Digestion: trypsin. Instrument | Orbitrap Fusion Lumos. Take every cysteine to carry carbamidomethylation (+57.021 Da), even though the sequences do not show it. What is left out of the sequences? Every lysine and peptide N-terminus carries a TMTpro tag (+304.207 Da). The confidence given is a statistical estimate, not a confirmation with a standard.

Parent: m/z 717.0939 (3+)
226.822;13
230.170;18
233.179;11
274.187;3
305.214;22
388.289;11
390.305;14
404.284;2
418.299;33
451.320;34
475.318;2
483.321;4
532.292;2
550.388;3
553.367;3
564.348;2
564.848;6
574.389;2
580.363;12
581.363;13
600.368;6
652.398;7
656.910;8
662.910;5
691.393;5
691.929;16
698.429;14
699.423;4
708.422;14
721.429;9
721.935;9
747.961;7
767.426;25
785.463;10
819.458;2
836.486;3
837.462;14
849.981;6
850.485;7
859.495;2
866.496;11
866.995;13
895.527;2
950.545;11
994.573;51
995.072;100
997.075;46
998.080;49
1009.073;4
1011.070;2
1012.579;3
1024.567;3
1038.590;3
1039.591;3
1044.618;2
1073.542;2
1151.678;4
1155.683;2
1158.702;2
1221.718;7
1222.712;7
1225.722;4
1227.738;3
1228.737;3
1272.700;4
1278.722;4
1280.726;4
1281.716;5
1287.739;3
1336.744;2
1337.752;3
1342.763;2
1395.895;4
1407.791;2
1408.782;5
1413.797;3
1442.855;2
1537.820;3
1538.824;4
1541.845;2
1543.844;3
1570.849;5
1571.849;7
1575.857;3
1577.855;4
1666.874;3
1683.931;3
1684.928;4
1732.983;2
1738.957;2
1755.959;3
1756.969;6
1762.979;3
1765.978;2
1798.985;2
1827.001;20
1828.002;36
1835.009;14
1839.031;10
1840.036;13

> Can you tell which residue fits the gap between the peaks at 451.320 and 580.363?
It works out to 129.043, which fits glutamate (E) (residue mass 129.043).

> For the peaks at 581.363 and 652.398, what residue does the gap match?
gap=71.035; residue=alanine (A); residue mass=71.037

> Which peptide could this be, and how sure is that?
IYADKLEQEK
Certainty: 99%

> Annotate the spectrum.
mz,ion
305.214,cleaved tag
390.305,a1+
418.299,b1+
451.320,y1+
553.367,a2+
580.363,y2+
581.363,b2+
600.368,b5++
652.398,b3+
656.910,b6++
691.393,y3-NH3+
691.929,y6++
708.422,y3+
721.429,b7++
721.935,b7++ M+1
767.426,b4+
785.463,b8++
819.458,y4-H2O+
837.462,y4+
849.981,b9++
850.485,b9++ M+1
866.496,y9++
866.995,y9++ M+1
950.545,y5+

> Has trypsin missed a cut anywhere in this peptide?
1, namely after K5.

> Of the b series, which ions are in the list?
b1, b2, b3, b4, b5, b6, b7, b8 and b9.